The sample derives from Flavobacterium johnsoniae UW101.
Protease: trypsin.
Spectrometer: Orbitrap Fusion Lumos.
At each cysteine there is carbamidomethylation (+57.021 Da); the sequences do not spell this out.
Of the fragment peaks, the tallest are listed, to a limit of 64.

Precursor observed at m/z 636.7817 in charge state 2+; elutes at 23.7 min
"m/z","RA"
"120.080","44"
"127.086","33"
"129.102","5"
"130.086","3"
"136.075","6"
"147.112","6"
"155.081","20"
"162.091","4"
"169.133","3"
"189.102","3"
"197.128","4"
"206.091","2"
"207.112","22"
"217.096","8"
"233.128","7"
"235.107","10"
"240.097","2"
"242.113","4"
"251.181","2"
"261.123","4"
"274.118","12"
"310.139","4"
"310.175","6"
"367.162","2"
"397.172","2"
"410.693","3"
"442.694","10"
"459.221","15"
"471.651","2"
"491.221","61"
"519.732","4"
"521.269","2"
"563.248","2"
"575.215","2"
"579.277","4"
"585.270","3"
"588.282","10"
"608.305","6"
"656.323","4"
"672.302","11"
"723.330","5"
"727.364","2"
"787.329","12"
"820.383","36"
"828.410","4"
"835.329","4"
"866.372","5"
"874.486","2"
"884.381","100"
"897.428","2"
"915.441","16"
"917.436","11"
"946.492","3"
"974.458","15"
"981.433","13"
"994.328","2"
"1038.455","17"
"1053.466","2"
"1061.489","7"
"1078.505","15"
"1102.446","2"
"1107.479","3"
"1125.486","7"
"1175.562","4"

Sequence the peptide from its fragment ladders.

A neutral mass of 1271.549 Da follows from the precursor at m/z 636.7817 with charge 2+.

y ladder from the C-terminus, baseline water + proton = 19.018:
y1 147.112: +128.094 = K
y2 310.175: +163.063 = Y
y4 585.270: +275.095 = a gap that could be M(+15.99) + Q
y5 672.302: +87.032 = S
y6 787.329: +115.027 = D
y7 884.381: +97.052 = P
y8 981.433: +97.052 = P
y9 1038.455: +57.022 = G
y10 1125.486: +87.031 = S
Whole peptide (MH+) minus the last y ion: 147.07 = F

b ladder from the N-terminus, baseline proton = 1.007:
b2 235.107: +234.100 = a gap that could be A + Y, or F + S, or H + P
b 835.329: +600.222 = a gap (residues unknown)
Delta mass, final b ion to full peptide (MH+ minus water): 419.22 = a gap (residues unknown)

Joining the ladders at b 835.329 and y 585.270: 147.04 = M(+15.99)
Joining the ladders at b 835.329 and y 310.175: 128.06 = Q

matched_peptide = FSGPPDSM[Oxidation]QYK; calculated_mass = 1271.549 Da.

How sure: almost certain, 99%
Peak assignments: 120.080 immonium F, 127.086 int. GP-CO, 129.102 y1-H2O, 130.086 y1-NH3, 136.075 immonium Y, 147.112 y1, 155.081 int. GP, 207.112 a2, 217.096 b2-H2O, 235.107 b2, 242.113 int. SGP, 274.118 b3-H2O, 310.139 int. PPD, 310.175 y2, 367.162 int. GPPD, 397.172 int. PPDS, 410.693 y7-CH4SO²⁺, 442.694 y7²⁺, 459.221 y8-CH4SO²⁺, 491.221 y8²⁺, 519.732 y9²⁺, 521.269 y4-CH4SO, 563.248 y10²⁺, 575.215 int. PDSM[Oxidation]Q, 585.270 y4, 608.305 y5-CH4SO, 672.302 y5, 723.330 y6-CH4SO, 787.329 y6, 820.383 y7-CH4SO, 835.329 b8, 866.372 y7-H2O, 884.381 y7, 917.436 y8-CH4SO, 974.458 y9-CH4SO, 981.433 y8, 1038.455 y9, 1061.489 y10-CH4SO, 1107.479 y10-H2O, 1125.486 y10